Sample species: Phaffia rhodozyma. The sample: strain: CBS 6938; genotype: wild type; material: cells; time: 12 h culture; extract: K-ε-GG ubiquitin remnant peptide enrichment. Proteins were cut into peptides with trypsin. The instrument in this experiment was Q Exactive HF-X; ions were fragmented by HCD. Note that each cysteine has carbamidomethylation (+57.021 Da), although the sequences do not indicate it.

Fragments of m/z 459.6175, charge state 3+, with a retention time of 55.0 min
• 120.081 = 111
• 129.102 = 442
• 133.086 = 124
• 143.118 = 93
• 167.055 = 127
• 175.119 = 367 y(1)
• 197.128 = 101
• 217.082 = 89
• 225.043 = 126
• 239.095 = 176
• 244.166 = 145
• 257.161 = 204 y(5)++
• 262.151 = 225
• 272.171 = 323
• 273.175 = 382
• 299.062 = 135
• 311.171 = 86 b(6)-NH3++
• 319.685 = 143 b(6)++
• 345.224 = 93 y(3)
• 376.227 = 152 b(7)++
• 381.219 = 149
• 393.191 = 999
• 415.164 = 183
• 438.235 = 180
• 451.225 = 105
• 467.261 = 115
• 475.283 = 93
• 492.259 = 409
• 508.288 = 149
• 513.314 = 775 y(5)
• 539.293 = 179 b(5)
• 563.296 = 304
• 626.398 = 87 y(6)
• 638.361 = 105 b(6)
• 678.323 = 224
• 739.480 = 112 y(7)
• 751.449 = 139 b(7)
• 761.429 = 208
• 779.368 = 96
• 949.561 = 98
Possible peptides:
  KSVSHVLIPALGR | 99%
PTMs: none | Molecular formula: C62H109N19O16 | Monoisotopic mass: 1375.8300 Da | Precursor mass error: +0.5 ppm | Explained intensity: 29% | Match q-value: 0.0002 | Precursor neutral mass: 1375.831 Da | Residues whose order the peaks leave open: K1-H5, P9-A10, L11-G12